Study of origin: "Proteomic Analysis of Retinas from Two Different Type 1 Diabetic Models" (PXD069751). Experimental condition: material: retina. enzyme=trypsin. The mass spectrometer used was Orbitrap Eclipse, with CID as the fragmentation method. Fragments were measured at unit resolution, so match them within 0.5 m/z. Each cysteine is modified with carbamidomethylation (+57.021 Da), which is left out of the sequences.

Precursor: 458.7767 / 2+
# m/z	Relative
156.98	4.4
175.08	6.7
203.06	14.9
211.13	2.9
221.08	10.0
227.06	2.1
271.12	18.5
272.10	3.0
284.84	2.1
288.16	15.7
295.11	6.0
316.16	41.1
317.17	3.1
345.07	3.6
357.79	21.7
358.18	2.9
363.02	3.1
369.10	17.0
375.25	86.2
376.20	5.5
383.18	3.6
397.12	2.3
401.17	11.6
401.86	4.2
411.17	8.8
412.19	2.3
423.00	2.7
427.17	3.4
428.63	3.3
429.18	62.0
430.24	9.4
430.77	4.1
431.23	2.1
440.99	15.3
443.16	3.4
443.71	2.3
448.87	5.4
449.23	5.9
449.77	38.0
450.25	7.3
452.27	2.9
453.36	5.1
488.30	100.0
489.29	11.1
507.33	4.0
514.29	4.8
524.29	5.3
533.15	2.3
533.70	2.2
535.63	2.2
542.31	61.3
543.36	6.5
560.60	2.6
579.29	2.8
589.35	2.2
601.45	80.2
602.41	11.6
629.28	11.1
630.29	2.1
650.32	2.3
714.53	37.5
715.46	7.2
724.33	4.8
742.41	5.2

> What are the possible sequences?
SDILLSLR [99%]

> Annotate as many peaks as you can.
488.30	y4
375.25	y3
601.45	y5
429.18	b4
542.31	b5
316.16	b3
449.77	parent-H2O²⁺
714.53	y6
357.79	y6²⁺
271.12	y2-NH3
288.16	y2 or a3
203.06	b2
602.41	y5 iso1
629.28	b6
489.29	y4 iso1
430.24	b4 iso1
411.17	b4-H2O
715.46	y6 iso1
543.36	b5 iso1
376.20	y3 iso1
524.29	b5-H2O
742.41	b7
724.33	b7-H2O
514.29	a5
358.18	y3-NH3
412.19	b4-H2O iso1
630.29	b6 iso1

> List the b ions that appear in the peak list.
b2, b3, b4, b5, b6 and b7.

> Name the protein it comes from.
Beta-crystallin B3 (Crybb3, Q9JJU9), residues 98 to 105.

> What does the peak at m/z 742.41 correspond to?
It is b7 at m/z 742.41: the first 7 residues (SDILLSL), charge 1+.

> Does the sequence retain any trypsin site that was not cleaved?
It has none.